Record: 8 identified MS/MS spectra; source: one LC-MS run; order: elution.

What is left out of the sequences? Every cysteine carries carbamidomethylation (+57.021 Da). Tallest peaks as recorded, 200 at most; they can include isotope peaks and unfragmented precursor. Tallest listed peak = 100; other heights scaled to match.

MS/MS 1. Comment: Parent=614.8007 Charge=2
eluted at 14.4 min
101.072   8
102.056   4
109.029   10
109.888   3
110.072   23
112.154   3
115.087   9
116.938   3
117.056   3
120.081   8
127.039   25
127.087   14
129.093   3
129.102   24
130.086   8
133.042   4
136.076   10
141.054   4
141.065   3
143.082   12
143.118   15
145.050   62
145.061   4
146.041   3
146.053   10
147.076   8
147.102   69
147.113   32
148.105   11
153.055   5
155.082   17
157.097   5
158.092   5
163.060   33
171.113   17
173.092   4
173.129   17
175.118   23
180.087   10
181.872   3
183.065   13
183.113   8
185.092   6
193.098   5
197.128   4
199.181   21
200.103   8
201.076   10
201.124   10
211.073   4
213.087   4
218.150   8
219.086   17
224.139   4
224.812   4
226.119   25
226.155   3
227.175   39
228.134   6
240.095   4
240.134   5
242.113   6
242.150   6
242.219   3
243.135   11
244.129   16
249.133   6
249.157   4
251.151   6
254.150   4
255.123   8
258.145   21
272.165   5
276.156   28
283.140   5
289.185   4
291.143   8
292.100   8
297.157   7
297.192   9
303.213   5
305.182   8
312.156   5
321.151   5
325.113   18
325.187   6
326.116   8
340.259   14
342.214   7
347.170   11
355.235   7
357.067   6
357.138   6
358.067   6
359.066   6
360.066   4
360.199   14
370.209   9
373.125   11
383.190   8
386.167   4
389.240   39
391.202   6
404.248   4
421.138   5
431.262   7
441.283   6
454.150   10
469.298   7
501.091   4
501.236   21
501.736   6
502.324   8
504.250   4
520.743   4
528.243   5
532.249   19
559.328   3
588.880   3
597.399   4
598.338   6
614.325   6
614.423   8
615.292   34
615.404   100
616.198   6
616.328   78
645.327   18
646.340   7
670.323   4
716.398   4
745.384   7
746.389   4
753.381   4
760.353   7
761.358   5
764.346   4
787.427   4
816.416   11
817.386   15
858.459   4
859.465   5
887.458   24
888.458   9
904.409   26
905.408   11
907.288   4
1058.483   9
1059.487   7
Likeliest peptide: VAGPSGDLGDANR, high, 99%
Chemical formula: C49H81N17O20
Precursor neutral mass: 1227.587 Da
Order not shown by the fragments: V1-A2, G9-D10, A11-N12
What each peak is: y9 904.409 | y1 175.118 | y10^2 501.236 | y5 532.249 | y6 645.327 | b2 171.113 | a2 143.118 | y8 817.386 | y3 360.199 | y9 isotope 905.408 | y11 1058.483 | a4 297.192 | y7 760.353 | y11 isotope 1059.487 | b4 325.187 | y10^2 isotope 501.736 | b3 228.134 | y7 isotope 761.358 | y1-NH3 158.092 | y11-H2O^2 520.743

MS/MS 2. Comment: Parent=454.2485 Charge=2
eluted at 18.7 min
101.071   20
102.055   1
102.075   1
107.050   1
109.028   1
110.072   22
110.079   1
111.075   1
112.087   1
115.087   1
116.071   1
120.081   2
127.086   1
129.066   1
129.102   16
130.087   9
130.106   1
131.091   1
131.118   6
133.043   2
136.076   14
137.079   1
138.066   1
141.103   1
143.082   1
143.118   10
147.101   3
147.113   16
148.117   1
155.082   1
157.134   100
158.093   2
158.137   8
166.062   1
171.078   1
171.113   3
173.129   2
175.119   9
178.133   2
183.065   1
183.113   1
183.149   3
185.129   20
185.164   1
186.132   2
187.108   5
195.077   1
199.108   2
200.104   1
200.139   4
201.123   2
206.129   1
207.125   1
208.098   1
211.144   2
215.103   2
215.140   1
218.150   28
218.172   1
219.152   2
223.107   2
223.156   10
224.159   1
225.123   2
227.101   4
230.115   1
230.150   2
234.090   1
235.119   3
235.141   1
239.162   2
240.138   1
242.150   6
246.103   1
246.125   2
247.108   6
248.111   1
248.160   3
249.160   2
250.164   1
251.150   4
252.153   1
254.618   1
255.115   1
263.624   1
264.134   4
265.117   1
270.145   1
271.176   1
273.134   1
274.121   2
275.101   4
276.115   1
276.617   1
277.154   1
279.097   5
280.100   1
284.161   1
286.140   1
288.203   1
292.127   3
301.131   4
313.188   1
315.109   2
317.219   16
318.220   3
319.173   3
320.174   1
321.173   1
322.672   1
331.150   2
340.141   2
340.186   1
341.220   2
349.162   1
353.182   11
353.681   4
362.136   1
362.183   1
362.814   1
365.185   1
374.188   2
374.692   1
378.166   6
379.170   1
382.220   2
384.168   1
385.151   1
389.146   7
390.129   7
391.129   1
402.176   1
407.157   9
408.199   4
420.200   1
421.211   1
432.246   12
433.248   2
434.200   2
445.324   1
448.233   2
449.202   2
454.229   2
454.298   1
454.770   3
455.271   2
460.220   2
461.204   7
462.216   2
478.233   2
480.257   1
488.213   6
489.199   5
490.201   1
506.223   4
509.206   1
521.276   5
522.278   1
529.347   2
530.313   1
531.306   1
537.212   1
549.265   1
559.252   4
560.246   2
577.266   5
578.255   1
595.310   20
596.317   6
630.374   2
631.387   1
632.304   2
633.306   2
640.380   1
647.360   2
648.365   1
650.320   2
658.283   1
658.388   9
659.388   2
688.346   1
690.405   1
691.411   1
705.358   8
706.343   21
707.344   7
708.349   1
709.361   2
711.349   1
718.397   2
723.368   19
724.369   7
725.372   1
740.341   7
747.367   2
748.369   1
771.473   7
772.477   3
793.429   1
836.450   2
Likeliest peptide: ALQYDVAK, high, 99%
Chemical formula: C41H66N10O13
Precursor neutral mass: 906.482 Da
Order not shown by the fragments: none
What each peak is: a2 157.134 | y2 218.150 | y6-NH3 706.343 | y5 595.310 | imm. Q 101.071 | b2 185.129 | y6 723.368 | y3 317.219 | y1 147.113 | y1-H2O 129.102 | imm. Y 136.076 | y4 432.246 | y6-H2O^2 353.182 | VA-CO internal 143.118 | y1-NH3 130.087 | QYD internal 407.157 | a2 isotope 158.137 | y6-H2O 705.358 | y6-NH3 isotope 707.344 | y6 isotope 724.369 | YDV internal 378.166 | y5 isotope 596.317 | LQ internal 242.150 | YD internal 279.097 | DV-CO internal 187.108 | y2-H2O 200.139 | QY-CO internal 264.134 | y6-H2O^2 isotope 353.681 | QYDV internal 506.223 | QY internal 292.127 | VA internal 171.113 | y3 isotope 318.220 | YDVA internal 449.202 | y4 isotope 433.248 | y2-NH3 201.123 | y2 isotope 219.152 | DV internal 215.103 | b2 isotope 186.132 | y7 836.450 | imm. Y isotope 137.079 | y6-NH3 2nd isotope 708.349 | y6^2 362.183 | DVA internal 286.140 | y6 2nd isotope 725.372 | y1-H2O isotope 130.106 | b3 313.188 | YDV internal isotope 379.170 | y1-NH3 isotope 131.091 | imm. Q isotope 102.075 | YD internal isotope 280.100 | y1 isotope 148.117

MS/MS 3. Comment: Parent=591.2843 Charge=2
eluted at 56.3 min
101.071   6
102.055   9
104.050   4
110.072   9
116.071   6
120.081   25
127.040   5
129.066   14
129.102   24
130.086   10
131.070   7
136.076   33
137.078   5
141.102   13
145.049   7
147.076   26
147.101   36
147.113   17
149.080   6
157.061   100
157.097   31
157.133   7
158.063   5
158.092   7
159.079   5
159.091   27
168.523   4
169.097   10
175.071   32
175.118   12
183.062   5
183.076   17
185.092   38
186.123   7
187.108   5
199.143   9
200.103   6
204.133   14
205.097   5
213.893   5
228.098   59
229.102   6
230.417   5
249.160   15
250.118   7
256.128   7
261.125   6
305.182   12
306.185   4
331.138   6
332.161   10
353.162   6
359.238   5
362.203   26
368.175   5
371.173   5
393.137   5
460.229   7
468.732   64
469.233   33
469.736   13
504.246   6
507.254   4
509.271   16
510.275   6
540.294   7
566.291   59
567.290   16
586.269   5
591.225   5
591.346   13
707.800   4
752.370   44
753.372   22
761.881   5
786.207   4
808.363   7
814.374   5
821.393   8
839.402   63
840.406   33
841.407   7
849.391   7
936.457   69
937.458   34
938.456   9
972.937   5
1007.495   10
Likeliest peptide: SSAPSWGFGTGK, high, 99%
Chemical formula: C53H76N14O17
Precursor neutral mass: 1180.554 Da
Order not shown by the fragments: none
What each peak is: b2-H2O 157.061 | y9 936.457 | y9^2 468.732 | y8 839.402 | y6 566.291 | b3-H2O 228.098 | y7 752.370 | PS internal 185.092 | y9 isotope 937.458 | y8 isotope 840.406 | y9^2 isotope 469.233 | b2 175.071 | PS-CO internal 157.097 | imm. W 159.091 | a2 147.076 | y4 362.203 | imm. F 120.081 | y1-H2O 129.102 | y7 isotope 753.372 | y1 147.113 | y5 509.271 | y6 isotope 567.290 | y2 204.133 | AP-CO internal 141.102 | y9^2 2nd isotope 469.736 | y3 305.182 | y10 1007.495 | AP internal 169.097 | y1-NH3 130.086 | y9 2nd isotope 938.456 | y8-H2O 821.393 | y2-H2O 186.123 | SAP internal 256.128 | y8 2nd isotope 841.407 | PSW-H2O internal 353.162 | b3-H2O isotope 229.102 | y10^2 504.246 | y5 isotope 510.275 | SWG internal 331.138 | b2-H2O isotope 158.063 | PSW internal 371.173 | y7-NH3^2 368.175 | GF internal 205.097 | y2-NH3 187.108 | y3 isotope 306.185

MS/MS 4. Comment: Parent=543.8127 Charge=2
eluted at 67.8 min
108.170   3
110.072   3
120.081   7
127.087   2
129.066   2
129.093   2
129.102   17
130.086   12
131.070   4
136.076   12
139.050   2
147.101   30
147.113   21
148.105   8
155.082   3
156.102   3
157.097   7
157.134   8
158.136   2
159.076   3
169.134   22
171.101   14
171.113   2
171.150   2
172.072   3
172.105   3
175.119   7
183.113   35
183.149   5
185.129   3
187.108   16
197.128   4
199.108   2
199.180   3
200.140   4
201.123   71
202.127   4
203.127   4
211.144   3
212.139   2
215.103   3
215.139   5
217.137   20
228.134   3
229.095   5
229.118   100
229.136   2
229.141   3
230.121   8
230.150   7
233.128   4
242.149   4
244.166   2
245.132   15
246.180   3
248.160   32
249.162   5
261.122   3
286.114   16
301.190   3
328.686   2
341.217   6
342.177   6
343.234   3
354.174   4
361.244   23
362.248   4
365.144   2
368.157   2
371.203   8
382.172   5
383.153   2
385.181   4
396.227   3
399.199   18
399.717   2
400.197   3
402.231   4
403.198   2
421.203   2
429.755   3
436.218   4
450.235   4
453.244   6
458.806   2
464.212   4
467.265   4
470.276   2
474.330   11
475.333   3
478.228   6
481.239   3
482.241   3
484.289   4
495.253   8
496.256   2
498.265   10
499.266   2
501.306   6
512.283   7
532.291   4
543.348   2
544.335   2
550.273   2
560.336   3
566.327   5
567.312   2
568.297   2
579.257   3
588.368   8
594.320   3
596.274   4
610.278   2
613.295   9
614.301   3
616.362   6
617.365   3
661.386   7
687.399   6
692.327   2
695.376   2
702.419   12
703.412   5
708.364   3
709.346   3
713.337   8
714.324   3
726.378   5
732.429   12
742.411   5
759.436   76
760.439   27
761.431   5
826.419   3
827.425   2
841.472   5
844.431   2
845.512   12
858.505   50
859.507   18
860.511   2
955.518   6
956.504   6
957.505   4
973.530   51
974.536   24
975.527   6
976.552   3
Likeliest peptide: IDVGNNLLTK, high, 99%
Chemical formula: C47H83N13O16
Precursor neutral mass: 1085.611 Da
Order not shown by the fragments: none
What each peak is: b2 229.118 | y7 759.436 | a2 201.123 | y9 973.530 | y8 858.505 | y2 248.160 | y7 isotope 760.439 | y9 isotope 974.536 | y3 361.244 | y1 147.113 | y8 isotope 859.507 | GNNL internal 399.199 | y1-H2O 129.102 | GNN internal 286.114 | DV-CO internal 187.108 | y6 702.419 | y1-NH3 130.086 | y4 474.330 | b6 613.295 | b2 isotope 230.121 | y5 588.368 | VG internal 157.097 | y2-H2O 230.150 | y9-H2O 955.518 | y9-NH3 956.504 | NNL internal 342.177 | NLL internal 341.217 | y2 isotope 249.162 | NN internal 229.095 | y7-NH3 742.411 | LT internal 215.139 | b7 726.378 | y8-NH3 841.472 | a2 isotope 202.127 | y3 isotope 362.248 | LT-H2O internal 197.128 | NL-CO internal 200.140 | y9-NH3 isotope 957.505 | VGNN internal 385.181 | b5-H2O 481.239 | b6 isotope 614.301 | NL internal 228.134 | GN internal 172.072 | DV internal 215.103 | b7-NH3 709.346 | y4 isotope 475.333 | y8^2 429.755 | b7-H2O 708.364 | y3-H2O 343.234 | y8 2nd isotope 860.511

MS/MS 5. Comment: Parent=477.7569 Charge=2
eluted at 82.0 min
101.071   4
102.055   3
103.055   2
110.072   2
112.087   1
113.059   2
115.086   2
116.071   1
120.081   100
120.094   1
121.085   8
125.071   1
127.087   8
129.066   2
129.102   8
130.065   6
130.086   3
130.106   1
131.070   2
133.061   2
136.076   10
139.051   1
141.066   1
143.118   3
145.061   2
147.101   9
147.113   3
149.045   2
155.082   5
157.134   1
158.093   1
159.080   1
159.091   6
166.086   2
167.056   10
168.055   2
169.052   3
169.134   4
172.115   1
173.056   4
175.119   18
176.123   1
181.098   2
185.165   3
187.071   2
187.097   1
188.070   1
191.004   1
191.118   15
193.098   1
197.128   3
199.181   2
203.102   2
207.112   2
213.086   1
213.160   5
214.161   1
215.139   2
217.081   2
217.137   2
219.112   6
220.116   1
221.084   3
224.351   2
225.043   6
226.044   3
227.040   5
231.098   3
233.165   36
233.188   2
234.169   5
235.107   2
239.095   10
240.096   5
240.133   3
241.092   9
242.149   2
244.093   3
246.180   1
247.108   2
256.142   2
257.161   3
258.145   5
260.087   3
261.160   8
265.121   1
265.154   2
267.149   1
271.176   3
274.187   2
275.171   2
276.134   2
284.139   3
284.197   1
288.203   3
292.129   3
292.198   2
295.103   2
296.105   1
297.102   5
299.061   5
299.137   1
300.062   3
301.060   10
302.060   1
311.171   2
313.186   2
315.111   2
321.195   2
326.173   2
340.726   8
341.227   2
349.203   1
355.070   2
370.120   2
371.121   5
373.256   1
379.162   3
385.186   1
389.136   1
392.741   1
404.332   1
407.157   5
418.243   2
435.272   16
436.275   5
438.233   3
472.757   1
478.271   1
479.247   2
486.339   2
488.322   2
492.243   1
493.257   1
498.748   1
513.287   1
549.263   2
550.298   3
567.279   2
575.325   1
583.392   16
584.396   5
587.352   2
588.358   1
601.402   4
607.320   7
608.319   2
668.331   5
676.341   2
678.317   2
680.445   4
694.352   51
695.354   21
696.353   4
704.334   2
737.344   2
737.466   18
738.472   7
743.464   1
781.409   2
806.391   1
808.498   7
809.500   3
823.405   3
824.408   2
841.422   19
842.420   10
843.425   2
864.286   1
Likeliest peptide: IFSGDFIR, high, 99%
Chemical formula: C45H67N11O12
Precursor neutral mass: 953.499 Da
Order not shown by the fragments: none
What each peak is: imm. F 120.081 | y6 694.352 | a2 233.165 | y6 isotope 695.354 | y7 841.422 | y1 175.119 | y3 435.272 | y7 isotope 842.420 | b2 261.160 | imm. F isotope 121.085 | y5 607.320 | y3 isotope 436.275 | FSGD internal 407.157 | a2 isotope 234.169 | y6 2nd isotope 696.353 | GD internal 173.056 | y2-NH3 271.176 | y7-H2O 823.405 | SGD internal 260.087 | y4 550.298 | FSG internal 292.129 | y2 288.203 | y3-NH3 418.243 | FS internal 235.107 | y6-H2O 676.341 | y7-H2O isotope 824.408 | y5 isotope 608.319 | FS-CO internal 207.112 | y7 2nd isotope 843.425 | SG internal 145.061 | y1-NH3 158.093 | imm. R-NH3 112.087 | y1 isotope 176.123

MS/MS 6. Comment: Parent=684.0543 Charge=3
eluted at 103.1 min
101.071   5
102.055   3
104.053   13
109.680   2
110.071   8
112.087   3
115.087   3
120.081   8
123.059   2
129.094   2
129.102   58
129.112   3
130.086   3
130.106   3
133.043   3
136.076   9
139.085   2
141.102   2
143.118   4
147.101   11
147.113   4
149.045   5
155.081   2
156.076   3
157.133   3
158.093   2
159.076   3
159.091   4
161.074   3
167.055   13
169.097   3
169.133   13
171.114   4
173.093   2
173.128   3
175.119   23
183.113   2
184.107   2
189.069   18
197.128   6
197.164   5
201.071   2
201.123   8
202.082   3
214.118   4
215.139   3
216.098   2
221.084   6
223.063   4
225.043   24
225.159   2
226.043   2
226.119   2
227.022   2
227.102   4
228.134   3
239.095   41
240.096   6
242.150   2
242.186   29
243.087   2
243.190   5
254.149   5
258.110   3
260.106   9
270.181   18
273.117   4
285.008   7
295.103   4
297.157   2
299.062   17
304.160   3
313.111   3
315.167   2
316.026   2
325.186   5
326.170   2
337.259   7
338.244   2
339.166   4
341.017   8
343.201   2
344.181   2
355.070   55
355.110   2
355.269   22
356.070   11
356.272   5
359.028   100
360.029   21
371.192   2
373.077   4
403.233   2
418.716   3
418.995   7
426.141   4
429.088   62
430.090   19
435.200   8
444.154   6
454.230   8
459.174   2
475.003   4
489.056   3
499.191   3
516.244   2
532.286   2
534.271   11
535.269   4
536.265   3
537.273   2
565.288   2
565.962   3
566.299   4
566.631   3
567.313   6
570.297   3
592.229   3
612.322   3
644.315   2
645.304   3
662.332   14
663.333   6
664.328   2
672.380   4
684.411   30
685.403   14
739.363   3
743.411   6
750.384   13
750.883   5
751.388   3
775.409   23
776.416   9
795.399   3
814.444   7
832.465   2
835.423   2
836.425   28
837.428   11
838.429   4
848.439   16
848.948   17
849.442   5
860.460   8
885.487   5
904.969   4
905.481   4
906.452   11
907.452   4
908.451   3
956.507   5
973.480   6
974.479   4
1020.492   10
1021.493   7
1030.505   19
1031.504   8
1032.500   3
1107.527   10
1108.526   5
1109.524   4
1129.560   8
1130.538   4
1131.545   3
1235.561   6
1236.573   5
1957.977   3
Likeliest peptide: LKIPVGAELVGHPTTGAAYR, fairly high, 90%
Chemical formula: C93H152N26O26
Precursor neutral mass: 2049.141 Da
Order not shown by the fragments: L1-K2, P4-V5, G6-L9, T14-Y19
What each peak is: b2 242.186 | y8 836.425 | y1 175.119 | b3 355.269 | y10 1030.505 | LVG internal 270.181 | y17^2 isotope 848.948 | y17^2 848.439 | y15^2 750.384 | b3-H2O^2 169.133 | y8 isotope 837.428 | imm. Y 136.076 | y10 isotope 1031.504 | y11 1129.560 | imm. H 110.071 | PVGAE internal 454.230 | b3-H2O 337.259 | PVGAEL internal 567.313 | y9 973.480 | GAE-H2O internal 240.096 | y17^2 2nd isotope 849.442 | PVG internal 254.149 | b3 isotope 356.272 | b2 isotope 243.190 | y15^2 isotope 750.883 | PVGA internal 325.186 | y17^3 isotope 566.299 | y9 isotope 974.479 | y8 2nd isotope 838.429 | VGA internal 228.134 | GAE internal 258.110 | y17^3 2nd isotope 566.631 | imm. R-NH3 112.087 | y17^3 565.962 | y15^2 2nd isotope 751.388 | imm. E 102.055 | imm. R 129.112 | y8^2 418.716 | y7 739.363 | y10 2nd isotope 1032.500 | GAEL internal 371.192 | y11^2 565.288 | y1-NH3 158.093 | b2-NH3 225.159 | b3-NH3 338.244
Likely also present: MGASNMLQVMER [z=2] - b2 189.069 | b3 260.106 | y2 304.160 | y3 435.200 | y4 534.271 | y5 662.332 | y6 775.409 | y7 906.452 | y8 1020.492 | y9 1107.527

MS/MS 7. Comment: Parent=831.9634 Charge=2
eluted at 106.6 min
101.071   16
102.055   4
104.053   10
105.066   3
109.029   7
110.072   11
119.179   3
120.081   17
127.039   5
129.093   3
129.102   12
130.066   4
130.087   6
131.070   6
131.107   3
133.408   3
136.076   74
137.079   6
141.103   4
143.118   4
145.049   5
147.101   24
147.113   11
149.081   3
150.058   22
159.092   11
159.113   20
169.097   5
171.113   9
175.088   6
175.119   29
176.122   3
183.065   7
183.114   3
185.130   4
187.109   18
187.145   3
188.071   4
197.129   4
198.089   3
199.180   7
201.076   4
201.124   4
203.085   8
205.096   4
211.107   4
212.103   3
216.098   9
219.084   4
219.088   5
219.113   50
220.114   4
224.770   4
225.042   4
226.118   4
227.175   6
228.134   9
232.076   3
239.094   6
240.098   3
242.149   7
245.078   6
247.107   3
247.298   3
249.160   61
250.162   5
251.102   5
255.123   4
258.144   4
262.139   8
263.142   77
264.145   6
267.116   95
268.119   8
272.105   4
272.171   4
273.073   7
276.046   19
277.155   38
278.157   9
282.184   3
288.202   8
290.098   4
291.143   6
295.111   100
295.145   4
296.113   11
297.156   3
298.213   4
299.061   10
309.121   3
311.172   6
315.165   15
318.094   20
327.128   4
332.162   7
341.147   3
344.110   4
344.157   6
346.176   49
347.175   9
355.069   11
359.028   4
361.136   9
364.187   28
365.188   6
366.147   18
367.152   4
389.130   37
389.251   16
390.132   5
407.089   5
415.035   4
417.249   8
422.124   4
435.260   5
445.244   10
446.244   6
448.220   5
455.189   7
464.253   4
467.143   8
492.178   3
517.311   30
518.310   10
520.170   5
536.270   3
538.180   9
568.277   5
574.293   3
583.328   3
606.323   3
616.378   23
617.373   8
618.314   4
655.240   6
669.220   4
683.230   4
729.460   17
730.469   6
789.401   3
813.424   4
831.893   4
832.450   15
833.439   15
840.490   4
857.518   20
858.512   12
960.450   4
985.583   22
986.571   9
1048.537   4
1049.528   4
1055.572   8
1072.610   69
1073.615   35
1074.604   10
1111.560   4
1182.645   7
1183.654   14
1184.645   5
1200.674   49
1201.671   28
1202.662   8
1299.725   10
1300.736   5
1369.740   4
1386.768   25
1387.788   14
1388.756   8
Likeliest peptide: LYSVQSQQLVQTLR, high, 99%
Chemical formula: C73H123N21O23
Precursor neutral mass: 1661.912 Da
Order not shown by the fragments: L1-Y2
What each peak is: imm. Y 136.076 | y9 1072.610 | a2 249.160 | y10 1200.674 | b3-H2O 346.176 | b2 277.155 | y9 isotope 1073.615 | y4 517.311 | y1 175.119 | b3 364.187 | y10 isotope 1201.671 | y12 1386.768 | y5 616.378 | y8 985.583 | y7 857.518 | y6 729.460 | y3 389.251 | imm. Q 101.071 | SVQ internal 315.165 | y10-NH3 1183.654 | y11 1299.725 | b4-H2O 445.244 | y4 isotope 518.310 | b2 isotope 278.157 | y2 288.202 | y9-NH3 1055.572 | y10-H2O 1182.645 | QSQ internal 344.157 | imm. Y isotope 137.079 | y6 isotope 730.469 | b4-H2O isotope 446.244 | b3 isotope 365.188 | a2 isotope 250.162 | y11 isotope 1300.736 | y12-NH3 1369.740 | y7-NH3 840.490 | y1 isotope 176.122 | b5-NH3 574.293 | SVQ-H2O internal 297.156

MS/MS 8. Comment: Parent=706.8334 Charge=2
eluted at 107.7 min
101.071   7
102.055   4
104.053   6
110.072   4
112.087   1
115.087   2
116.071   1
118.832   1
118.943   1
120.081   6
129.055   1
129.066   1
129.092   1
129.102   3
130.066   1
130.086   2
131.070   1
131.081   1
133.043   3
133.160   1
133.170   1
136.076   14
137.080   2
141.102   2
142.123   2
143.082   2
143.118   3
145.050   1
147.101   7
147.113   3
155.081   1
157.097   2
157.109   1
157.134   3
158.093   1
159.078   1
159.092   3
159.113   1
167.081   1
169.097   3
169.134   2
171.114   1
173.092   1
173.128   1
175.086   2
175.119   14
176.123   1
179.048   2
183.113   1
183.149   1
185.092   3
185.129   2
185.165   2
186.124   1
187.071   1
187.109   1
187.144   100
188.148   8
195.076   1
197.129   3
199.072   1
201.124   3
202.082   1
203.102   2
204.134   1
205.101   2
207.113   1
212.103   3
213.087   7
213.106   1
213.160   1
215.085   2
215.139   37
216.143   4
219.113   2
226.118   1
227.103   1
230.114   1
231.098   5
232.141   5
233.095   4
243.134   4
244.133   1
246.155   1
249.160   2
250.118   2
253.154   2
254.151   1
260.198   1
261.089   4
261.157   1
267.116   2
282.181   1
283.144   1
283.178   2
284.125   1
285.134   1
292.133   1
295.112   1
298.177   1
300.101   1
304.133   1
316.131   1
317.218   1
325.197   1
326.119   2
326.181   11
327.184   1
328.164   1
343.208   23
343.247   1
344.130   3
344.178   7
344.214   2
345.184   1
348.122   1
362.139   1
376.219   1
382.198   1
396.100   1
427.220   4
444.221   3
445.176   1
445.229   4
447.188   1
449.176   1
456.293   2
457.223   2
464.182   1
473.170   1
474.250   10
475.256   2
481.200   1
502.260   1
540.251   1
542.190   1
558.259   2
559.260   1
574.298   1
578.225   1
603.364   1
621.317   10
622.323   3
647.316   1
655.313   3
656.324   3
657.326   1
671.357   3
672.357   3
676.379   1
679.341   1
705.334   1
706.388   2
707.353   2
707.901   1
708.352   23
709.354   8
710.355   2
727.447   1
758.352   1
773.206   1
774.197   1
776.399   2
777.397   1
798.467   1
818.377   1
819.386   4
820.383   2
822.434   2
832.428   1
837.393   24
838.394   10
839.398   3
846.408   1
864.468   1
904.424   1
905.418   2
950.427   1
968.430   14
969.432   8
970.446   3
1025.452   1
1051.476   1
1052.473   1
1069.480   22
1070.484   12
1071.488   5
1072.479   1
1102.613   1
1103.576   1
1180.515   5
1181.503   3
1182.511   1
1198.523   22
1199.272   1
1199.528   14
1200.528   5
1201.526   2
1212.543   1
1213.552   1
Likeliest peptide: TLETMESFMPAR, high, 99%
Chemical formula: C60H97N15O20S2
Precursor neutral mass: 1411.652 Da
Order not shown by the fragments: T1-L2, E6-S7
What each peak is: a2 187.144 | b2 215.139 | y7 837.393 | y3 343.208 | y9 1069.480 | y10 1198.523 | y10 isotope 1199.528 | y1 175.119 | y8 968.430 | y9 isotope 1070.484 | y3-NH3 326.181 | y4 474.250 | y7 isotope 838.394 | y5 621.317 | a2 isotope 188.148 | y8 isotope 969.432 | ET-H2O internal 213.087 | b3 344.178 | imm. M 104.053 | imm. F 120.081 | y10-H2O 1180.515 | y10 2nd isotope 1200.528 | y9 2nd isotope 1071.488 | ET internal 231.098 | LE internal 243.134 | imm. E 102.055 | b4-H2O 427.220 | b2 isotope 216.143 | TM internal 233.095 | b4 445.229 | y7-H2O 819.386 | ME internal 261.089 | PA internal 169.097 | ETM-H2O internal 344.130 | y10-NH3 1181.503 | y7 2nd isotope 839.398 | y5 isotope 622.323 | b2-H2O 197.129 | y4 isotope 475.256 | b5-H2O 558.259 | y4-NH3 457.223 | y10 3rd isotope 1201.526 | PA-CO internal 141.102 | ET-CO internal 203.102 | y7-H2O isotope 820.383 | TM-CO internal 205.101 | TM-H2O internal 215.085 | ETM internal 362.139 | y9-H2O 1051.476 | imm. R-NH3 112.087 | y3-NH3 isotope 327.184 | b5-H2O isotope 559.260 | y2 246.155 | y1-NH3 158.093 | MES internal 348.122 | y10-NH3 isotope 1182.511 | y9-H2O isotope 1052.473 | y1-H2O 157.109 | y8-H2O 950.427 | y1 isotope 176.123 | y3-H2O 325.197 | b3 isotope 345.184

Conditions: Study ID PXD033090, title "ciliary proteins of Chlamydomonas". This sample is of Chlamydomonas reinhardtii origin. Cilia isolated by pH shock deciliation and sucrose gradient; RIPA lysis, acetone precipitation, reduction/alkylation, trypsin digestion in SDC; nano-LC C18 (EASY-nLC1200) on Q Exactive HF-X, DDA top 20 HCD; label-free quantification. Sample details: strain: 21gr (CC-1690, mt+); genotype: wild type; material: cilia. Digestion of the proteins employed trypsin. The method of fragmentation was HCD.